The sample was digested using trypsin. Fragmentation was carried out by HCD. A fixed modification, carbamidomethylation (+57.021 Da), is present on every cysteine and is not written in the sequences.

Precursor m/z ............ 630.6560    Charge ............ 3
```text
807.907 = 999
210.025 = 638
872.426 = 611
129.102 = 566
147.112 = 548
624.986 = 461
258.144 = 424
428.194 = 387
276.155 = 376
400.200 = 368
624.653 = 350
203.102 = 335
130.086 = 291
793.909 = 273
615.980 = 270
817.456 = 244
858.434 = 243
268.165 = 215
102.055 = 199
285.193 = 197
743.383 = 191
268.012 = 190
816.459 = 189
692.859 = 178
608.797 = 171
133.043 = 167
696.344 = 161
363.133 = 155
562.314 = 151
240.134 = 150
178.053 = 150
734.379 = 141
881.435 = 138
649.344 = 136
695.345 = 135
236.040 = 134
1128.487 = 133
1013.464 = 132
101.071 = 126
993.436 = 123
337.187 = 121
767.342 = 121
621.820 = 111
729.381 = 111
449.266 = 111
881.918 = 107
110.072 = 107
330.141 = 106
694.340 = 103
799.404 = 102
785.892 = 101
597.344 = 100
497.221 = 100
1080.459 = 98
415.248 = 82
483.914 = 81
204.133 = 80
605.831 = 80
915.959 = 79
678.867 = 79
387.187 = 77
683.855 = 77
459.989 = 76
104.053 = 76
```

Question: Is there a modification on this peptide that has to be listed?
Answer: Nope.

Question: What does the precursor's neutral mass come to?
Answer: It is 1888.946 Da, since (m/z − 1.00728) × 3 gives that value.

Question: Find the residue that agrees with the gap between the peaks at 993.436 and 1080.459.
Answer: A residue mass of 87.032, that of serine (S), matches the observed gap of 87.023.

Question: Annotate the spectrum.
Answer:
147.112: y1 +K
276.155: y2 +E
203.102: y3^2 +E
767.342: y7
993.436: y9 +PE
497.221: y9^2
1080.459: y10 +S
449.266: b8^2
562.314: b10^2 +PE
605.831: b11^2 +S
649.344: b12^2 +S
692.859: b13^2 +S
743.383: b14^2 +T
807.907: b15^2 +E
872.426: b16^2 +E
129.102: y1-18
130.086: y1-17
258.144: y2-18
387.187: y3-18
597.344: b5-17
683.855: b13-18^2
734.379: b14-18^2
624.653: precursor-18^3
624.986: precursor-17^3
102.055: E immonium

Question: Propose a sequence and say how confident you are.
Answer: RSRLTPVSPESSSTEEK, probability 99%

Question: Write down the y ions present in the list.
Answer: y1, y2, y3, y7, y9 and y10.